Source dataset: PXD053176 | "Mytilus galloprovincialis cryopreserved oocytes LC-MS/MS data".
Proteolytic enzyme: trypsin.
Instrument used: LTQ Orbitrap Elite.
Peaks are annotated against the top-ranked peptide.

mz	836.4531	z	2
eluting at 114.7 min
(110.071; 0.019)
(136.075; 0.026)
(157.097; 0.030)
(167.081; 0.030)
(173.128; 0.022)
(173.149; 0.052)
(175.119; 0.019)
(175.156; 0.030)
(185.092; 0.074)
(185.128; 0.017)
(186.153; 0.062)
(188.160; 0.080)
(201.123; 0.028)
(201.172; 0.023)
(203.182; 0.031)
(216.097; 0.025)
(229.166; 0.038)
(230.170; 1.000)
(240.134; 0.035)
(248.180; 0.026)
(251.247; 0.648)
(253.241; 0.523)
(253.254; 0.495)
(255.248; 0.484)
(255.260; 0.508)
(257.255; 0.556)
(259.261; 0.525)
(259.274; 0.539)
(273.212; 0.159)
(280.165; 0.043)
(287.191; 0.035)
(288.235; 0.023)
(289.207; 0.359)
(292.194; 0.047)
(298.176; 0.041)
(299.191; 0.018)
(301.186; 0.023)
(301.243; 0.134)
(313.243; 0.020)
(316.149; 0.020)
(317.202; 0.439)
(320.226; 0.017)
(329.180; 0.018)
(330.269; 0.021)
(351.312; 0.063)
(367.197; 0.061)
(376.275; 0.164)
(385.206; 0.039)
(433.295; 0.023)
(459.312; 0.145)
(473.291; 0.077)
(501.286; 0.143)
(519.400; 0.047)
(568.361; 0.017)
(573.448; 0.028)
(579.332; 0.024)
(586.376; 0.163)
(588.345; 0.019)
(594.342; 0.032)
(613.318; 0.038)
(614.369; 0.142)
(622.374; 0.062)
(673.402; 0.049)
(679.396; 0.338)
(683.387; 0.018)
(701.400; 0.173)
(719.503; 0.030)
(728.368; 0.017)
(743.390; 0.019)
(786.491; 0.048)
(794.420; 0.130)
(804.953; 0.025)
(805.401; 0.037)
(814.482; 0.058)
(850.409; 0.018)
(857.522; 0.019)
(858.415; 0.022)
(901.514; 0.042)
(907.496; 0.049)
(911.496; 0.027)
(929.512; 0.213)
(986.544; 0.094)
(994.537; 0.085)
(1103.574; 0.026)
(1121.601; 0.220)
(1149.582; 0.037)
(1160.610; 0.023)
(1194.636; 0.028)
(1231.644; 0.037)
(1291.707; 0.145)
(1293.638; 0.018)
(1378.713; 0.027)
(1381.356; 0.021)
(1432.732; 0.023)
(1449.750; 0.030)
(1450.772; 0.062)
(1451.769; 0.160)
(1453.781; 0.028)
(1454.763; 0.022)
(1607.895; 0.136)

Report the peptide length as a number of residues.
Its length is 11 residues.

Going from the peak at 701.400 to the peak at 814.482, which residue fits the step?
Difference 113.082, in line with leucine or isoleucine (L/I) (residue mass 113.084).

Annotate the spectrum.
376.275 y1; 743.390 y4; 858.415 y5; 317.202 b1; 501.286 b3; 614.369 b4; 701.400 b5; 814.482 b6; 929.512 b7; 459.312 y2-CH4SO; 622.374 y3-CH4SO; 679.396 y4-CH4SO; 794.420 y5-CH4SO; 994.537 y7-CH4SO; 1291.707 y10-CH4SO; 683.387 b5-H2O; 911.496 b7-H2O; 289.207 a1; 473.291 a3; 586.376 a4; 673.402 a5; 786.491 a6; 901.514 a7; 136.075 imm(Y); 230.170 tag ion

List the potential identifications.
1. (+229.16)-SPSLSLDGYM(+15.99)K(+229.16) [0.99]

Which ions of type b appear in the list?
b1, b3, b4, b5, b6 and b7.

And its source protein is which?
Vitellinogen open beta-sheet domain-containing protein (MGAL_10B011716, A0A8B6HL13), residues 110 to 120; the same sequence is also encoded elsewhere (other genes: 2).